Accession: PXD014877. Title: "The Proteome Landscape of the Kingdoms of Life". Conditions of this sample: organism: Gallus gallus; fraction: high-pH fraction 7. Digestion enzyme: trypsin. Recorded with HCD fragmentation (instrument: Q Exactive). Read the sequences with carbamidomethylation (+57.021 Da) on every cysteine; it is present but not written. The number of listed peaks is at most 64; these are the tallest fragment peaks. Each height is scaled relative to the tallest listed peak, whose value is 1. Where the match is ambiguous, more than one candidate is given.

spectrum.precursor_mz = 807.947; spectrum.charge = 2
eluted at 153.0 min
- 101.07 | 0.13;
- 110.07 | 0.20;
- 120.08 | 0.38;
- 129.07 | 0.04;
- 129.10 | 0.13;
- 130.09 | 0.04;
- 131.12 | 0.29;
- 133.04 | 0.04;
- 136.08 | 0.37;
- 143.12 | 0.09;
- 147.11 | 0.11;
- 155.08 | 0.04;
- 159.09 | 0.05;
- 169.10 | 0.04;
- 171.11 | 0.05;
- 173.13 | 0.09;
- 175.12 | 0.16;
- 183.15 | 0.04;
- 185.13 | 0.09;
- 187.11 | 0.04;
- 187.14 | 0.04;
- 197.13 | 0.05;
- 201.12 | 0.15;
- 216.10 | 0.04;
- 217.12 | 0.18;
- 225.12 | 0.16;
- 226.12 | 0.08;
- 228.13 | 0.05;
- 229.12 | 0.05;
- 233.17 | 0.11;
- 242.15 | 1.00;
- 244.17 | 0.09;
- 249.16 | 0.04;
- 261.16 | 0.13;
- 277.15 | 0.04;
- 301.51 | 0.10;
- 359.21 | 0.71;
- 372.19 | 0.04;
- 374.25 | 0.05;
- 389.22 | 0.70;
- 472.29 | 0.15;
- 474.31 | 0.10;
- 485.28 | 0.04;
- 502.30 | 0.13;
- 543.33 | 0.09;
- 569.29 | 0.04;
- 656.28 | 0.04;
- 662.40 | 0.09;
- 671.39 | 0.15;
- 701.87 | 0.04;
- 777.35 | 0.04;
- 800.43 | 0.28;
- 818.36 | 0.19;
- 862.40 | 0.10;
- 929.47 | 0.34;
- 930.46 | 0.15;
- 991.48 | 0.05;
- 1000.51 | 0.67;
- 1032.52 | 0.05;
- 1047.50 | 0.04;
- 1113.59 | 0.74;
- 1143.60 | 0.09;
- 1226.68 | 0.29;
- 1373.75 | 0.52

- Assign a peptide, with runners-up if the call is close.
  LQFILAEEQALPSR [confident]

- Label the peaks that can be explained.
  242.15  b2
1113.59  y10
359.21  y3
389.22  b3
1000.51  y9
1373.75  y12
120.08  immonium F
929.47  y8
1226.68  y11
800.43  y7
175.12  y1
225.12  b2-NH3
671.39  y6
472.29  y4
101.07  immonium Q
502.30  b4
261.16  internal-FI
233.17  internal-FI-CO
474.31  a4
185.13  internal-LA
1143.60  b10
543.33  y5
374.25  internal-FIL
485.28  b4-NH3
372.19  b3-NH3